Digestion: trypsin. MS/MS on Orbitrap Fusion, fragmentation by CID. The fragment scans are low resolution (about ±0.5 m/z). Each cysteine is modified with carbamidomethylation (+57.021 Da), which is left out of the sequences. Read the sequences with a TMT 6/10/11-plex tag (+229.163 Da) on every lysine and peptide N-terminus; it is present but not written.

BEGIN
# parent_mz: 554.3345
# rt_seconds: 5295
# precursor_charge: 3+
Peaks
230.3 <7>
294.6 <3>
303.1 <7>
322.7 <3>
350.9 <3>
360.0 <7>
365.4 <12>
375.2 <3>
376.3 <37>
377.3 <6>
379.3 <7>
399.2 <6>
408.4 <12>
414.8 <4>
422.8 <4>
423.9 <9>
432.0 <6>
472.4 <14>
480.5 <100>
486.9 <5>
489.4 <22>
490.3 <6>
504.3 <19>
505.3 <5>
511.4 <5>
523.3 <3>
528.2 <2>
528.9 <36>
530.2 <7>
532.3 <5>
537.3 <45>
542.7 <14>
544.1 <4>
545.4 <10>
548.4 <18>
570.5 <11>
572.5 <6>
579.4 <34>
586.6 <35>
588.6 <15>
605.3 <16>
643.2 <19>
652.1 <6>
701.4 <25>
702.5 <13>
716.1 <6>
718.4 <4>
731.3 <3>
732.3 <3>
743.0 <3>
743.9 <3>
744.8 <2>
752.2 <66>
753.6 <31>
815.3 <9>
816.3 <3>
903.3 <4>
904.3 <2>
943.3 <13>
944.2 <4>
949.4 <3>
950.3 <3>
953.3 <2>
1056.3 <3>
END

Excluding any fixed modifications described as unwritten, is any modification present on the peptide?
None.

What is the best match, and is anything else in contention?
1. LEETIQITQK - 99%

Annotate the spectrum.
  376.3 y1
  504.3 y2
  605.3 y3
  718.4 y4
  423.9 y5++
  480.5 y6++
  815.3 b5
  408.4 b5++
  528.9 b7++
  579.4 b8++
  643.2 b9++
  701.4 y4-NH3
  570.5 b8-H2O++
  472.4 b6++ or b2
  548.4 precursor-H2O+++
  377.3 y1 iso1
  505.3 y2 iso1
  816.3 b5 iso1

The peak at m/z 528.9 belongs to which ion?
Ion: b7++. m/z: 528.9. Corresponds to the first 7 residues (LEETIQI), charge 2+.

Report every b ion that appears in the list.
b5, b7, b8 and b9.

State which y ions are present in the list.
y1, y2, y3, y4, y5 and y6.

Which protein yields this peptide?
Vacuolar protein sorting-associated protein 8 homolog (VPS8, Q8N3P4), residues 1056 to 1065.